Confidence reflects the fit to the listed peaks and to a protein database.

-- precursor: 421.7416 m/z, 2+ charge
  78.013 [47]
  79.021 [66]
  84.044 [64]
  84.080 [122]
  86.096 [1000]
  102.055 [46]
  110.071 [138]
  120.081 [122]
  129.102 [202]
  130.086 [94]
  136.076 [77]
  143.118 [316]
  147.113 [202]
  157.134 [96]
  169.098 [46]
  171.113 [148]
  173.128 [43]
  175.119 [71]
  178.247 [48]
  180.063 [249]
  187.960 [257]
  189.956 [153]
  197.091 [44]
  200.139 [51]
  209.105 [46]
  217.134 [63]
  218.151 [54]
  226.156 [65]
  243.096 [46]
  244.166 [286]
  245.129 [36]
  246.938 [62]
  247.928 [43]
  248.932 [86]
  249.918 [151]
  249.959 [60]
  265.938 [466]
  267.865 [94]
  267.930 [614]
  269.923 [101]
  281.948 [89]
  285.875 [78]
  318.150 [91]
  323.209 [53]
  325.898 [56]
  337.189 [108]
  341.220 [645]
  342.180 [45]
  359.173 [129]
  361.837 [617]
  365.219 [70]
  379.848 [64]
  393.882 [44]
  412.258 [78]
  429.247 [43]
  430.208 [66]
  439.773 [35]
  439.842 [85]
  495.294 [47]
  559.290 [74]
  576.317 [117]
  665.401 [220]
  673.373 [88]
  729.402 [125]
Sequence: LGIM[Oxidation]APPK
Conf.: 90%
PTMs: oxidation on M4; Molecular formula: C38H67N9O10S; Monoisotopic mass: 841.4732 Da; Precursor mass error: -5.4 ppm; Share of listed intensity explained: 42%; Bond coverage: 7 of 7; Taxon: Homo sapiens; Residues whose order the peaks leave open: none
Marked peaks:
imm K-NH3	84.080
imm L/I	86.096
y1-H2O	129.102
y1-NH3	130.086
a2	143.118
y1	147.113
b2	171.113
y2-H2O	226.156
y2	244.166
int. GIM[Oxidation]	318.150
y3-H2O	323.209
y3	341.220
y4	412.258
y5-CH4SO	495.294
y5	559.290
y7-CH4SO	665.401
y7	729.402

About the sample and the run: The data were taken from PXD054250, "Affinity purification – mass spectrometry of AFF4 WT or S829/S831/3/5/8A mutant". The sample was taken from Homo sapiens. Experimental condition: strain: HEK293T; material: cells; treatment: insulin; dose: 100 nM; time: 30 min; extract: anti-FLAG immunoprecipitation. Proteolytic enzyme: trypsin. The instrument in this experiment was Orbitrap Fusion Lumos. Charge deconvolution was applied to those fragments whose charge was readable.